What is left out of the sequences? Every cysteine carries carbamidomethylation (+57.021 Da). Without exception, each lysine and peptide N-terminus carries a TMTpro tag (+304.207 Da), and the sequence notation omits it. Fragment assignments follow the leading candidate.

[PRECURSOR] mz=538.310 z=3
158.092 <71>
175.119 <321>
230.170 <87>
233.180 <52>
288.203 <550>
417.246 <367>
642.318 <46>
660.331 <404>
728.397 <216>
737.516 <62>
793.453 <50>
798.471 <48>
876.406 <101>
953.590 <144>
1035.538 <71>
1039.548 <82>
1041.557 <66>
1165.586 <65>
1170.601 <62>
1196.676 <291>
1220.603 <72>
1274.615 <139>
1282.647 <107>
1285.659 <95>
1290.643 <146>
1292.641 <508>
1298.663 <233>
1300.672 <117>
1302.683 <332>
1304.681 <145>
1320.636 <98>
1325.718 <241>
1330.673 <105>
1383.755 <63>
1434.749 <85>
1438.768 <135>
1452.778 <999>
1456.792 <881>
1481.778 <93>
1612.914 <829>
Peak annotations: 175.12 is y1 +R, 288.20 is y2 +L, 417.25 is y3 +E, 660.33 is y5 +QD, 876.41 is y7 +TD, 737.52 is b1 +K, 953.59 is b3 +TD, 1196.68 is b5 +QD, 1325.72 is b6 +E, 158.09 is y1-NH3, 642.32 is y5-H2O, 1612.91 is parent
Top hit: KTDQDELR
Certainty: confident, 99%
Could also be: none
Monoisotopic mass: 1611.9077 Da
Explained intensity: 40%
Backbone bonds with an ion: 5 of 7
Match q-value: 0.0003
Taxon: Python bivittatus
Observed mass: 1611.908 Da

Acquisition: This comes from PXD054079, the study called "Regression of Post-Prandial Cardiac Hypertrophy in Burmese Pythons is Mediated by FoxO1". Sample source (organism): Python bivittatus. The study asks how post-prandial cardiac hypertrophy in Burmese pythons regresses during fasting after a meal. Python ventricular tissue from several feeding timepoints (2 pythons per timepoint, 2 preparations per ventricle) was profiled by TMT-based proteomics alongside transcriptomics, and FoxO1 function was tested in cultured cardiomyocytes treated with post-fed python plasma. Sample conditions: material: heart ventricle tissue; mixed: pooled feeding timepoints (TMT multiplex). Proteins were digested with trypsin. Spectra were acquired on Q Exactive HF-X. Note that fragments of known charge are reported as if singly charged.